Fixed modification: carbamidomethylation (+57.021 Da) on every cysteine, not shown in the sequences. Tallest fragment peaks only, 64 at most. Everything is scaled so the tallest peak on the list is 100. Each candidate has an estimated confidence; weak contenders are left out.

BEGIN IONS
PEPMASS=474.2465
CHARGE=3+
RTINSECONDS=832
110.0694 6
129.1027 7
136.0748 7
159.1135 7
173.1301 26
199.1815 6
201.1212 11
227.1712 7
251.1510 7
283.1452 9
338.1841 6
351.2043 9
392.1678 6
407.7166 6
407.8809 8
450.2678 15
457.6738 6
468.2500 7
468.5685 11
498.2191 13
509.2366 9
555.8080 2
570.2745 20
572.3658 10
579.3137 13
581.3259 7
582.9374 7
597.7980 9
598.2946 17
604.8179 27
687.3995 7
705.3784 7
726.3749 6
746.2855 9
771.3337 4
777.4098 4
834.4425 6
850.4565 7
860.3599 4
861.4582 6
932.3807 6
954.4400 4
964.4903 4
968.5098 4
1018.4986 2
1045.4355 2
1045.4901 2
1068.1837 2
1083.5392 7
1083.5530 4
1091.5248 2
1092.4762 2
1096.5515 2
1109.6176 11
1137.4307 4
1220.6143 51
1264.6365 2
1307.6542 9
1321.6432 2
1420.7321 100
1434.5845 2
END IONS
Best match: SIHDKNFEVFGK
Estimated confidence: very high
Other possibilities: -
Modifications: none
Elemental formula: C65H97N17O19
Mass error: +2.1 ppm
Bond coverage: 7 of 11
Observed mass: 1419.718 Da
Order taken from the database: S1-I2, K5-N6, F10-K12
Matched peaks: Imm-H at 110.0694; y1-H2O+ at 129.1027; a2+ at 173.1301; b2+ at 201.1212; b3+ at 338.1841; y3+ at 351.2043; y4+ at 450.2678; precursor-H2O+++ at 468.2500; precursor-NH3+++ at 468.5685; y5+ at 579.3137; y6+ at 726.3749; b8-NH3+ at 954.4400; y8+ at 968.5098; y9+ at 1083.5530; y10+ at 1220.6143

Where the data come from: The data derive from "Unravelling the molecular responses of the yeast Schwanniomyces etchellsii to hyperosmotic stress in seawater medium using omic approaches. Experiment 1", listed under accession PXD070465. The sample: organism: Schwanniomyces etchellsii; strain: CECT 11406; material: yeast cells. Protein digestion was performed with trypsin. Data acquired on TripleTOF 6600+.